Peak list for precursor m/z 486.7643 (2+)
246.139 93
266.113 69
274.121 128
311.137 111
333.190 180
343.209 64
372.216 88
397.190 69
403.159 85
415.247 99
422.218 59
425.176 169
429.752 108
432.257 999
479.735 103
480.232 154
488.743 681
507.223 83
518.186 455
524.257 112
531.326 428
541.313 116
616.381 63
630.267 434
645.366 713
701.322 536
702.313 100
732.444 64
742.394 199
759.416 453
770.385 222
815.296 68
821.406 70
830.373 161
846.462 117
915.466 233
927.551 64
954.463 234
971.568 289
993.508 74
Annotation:
b4-NH3: 311.137
y3: 333.190
b5-NH3: 425.176
y4: 432.257
y5: 531.326
y6: 645.366
y7-NH3: 742.394
y7: 759.416
Top candidate: GGVNNVVSAR
Match probability: 0.99
PTMs: none; Precursor mass error: -0.8 ppm; Bonds covered: 5 of 9; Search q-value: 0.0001; Protein: DUF6268 domain-containing protein (SAMN05444388_10159, A0A1M5FR34); Species: Flavobacterium johnsoniae; Residues the ladder does not order: G1-V3, S8-R10

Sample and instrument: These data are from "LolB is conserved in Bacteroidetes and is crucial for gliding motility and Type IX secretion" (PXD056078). The sample material stems from Flavobacterium johnsoniae. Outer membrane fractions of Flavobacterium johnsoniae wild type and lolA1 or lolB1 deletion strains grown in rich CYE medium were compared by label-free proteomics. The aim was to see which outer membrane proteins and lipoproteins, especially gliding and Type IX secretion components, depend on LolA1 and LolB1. The proteins underwent trypsin digestion. Acquired on timsTOF Pro.